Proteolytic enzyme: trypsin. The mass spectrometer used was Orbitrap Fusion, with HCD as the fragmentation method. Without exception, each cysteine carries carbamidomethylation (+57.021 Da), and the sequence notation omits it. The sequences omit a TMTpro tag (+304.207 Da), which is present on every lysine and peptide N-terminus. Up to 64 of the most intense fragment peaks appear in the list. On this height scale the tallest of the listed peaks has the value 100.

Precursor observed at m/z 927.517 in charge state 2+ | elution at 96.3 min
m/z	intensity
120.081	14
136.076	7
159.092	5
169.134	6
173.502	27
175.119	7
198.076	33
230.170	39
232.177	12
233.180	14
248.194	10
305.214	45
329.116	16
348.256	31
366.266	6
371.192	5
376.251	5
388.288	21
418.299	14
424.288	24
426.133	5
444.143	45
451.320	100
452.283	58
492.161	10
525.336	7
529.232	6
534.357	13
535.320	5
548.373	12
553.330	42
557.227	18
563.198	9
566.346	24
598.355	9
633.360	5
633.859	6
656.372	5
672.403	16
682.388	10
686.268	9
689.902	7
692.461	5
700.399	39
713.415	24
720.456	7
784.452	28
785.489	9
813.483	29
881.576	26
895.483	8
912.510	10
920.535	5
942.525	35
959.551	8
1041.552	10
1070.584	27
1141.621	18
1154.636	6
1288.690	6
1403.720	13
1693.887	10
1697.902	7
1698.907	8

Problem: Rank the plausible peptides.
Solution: FTFLEQAFDK
Est. probability: 99%

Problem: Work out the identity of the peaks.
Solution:
451.320: y1
566.346: y2
713.415: y3
784.452: y4
912.510: y5
1041.552: y6
1154.636: y7
452.283: b1
553.330: b2
700.399: b3
813.483: b4
942.525: b5
1070.584: b6
1141.621: b7
1288.690: b8
1403.720: b9
895.483: y5-NH3
535.320: b2-H2O
682.388: b3-H2O
424.288: a1
525.336: a2
672.403: a3
785.489: a4
371.192: internal LEQ
120.081: Imm-F
305.214: cleaved tag